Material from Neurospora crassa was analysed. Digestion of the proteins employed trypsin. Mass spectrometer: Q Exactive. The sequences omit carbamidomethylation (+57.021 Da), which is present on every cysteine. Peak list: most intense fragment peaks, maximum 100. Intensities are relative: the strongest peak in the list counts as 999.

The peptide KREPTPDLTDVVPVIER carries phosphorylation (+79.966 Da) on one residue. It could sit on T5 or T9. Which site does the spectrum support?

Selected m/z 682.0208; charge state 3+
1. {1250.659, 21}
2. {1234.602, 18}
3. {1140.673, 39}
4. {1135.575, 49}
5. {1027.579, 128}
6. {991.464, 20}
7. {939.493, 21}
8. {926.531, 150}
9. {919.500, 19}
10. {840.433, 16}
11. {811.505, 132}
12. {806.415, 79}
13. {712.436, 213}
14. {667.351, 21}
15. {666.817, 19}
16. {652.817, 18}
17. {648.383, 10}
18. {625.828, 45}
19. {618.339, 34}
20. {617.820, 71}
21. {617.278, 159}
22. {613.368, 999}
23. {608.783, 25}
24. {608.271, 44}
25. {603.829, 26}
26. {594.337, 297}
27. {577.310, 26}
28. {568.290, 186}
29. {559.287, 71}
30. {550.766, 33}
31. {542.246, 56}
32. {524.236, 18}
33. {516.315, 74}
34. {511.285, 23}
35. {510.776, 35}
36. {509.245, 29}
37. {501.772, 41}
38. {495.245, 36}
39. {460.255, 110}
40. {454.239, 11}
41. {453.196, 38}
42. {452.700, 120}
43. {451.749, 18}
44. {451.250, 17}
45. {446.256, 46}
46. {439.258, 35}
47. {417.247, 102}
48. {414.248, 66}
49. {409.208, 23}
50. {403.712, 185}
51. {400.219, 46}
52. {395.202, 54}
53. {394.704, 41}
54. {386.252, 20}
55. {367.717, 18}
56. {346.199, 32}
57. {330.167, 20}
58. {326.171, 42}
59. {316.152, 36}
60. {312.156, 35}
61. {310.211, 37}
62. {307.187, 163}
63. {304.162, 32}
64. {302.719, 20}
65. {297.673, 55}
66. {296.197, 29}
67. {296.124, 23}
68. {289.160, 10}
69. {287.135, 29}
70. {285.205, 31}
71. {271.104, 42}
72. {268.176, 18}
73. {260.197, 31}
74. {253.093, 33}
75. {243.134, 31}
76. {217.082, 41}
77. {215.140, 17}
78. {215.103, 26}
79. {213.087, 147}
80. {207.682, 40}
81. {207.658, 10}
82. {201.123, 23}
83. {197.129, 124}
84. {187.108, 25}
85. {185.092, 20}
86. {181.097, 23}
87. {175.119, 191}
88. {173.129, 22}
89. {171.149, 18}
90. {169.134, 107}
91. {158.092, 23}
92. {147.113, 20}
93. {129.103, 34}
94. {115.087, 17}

site: T5 | peptide: KREPT(ph)PDLTDVVPVIER. b7²⁺ at 452.700, y9 at 1027.579 and y10 at 1140.673 can be explained by T5 but not by T9.

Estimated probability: 99%
Peaks accounted for:
ion	m/z
y1-NH3	158.092
int. VP-CO	169.134
y1	175.119
int. PD-CO	185.092
int. DV-CO	187.108
int. VP	197.129
int. PD	213.087
int. DV	215.103
int. LT	215.140
int. TD	217.082
int. IE	243.134
b2-NH3	268.176
b2	285.205
y2-NH3	287.135
int. VVP	296.197
b5-H3PO4²⁺	297.673
y2	304.162
y5²⁺	307.187
int. PVI	310.211
int. DLT-H2O	312.156
int. TDV	316.152
int. PDL	326.171
int. DLT	330.167
b6-H3PO4²⁺	346.199
a3	386.252
y3-NH3	400.219
b7-H3PO4²⁺	403.712
b3	414.248
y3	417.247
int. PVIE	439.258
b7²⁺	452.700
b8-H3PO4²⁺	460.255
b8²⁺	509.245
b9-H3PO4²⁺	510.776
y4	516.315
int. PDLTD	542.246
b9-H2O²⁺	550.766
b10-H3PO4²⁺	568.290
b5-H3PO4	594.337
b10-H2O²⁺	608.271
y5	613.368
b10²⁺	617.278
b11-H3PO4²⁺	617.820
b11²⁺	666.817
y6	712.436
b7-H3PO4	806.415
y7	811.505
b8-H3PO4	919.500
y8	926.531
y9	1027.579
b10-H3PO4	1135.575
y10	1140.673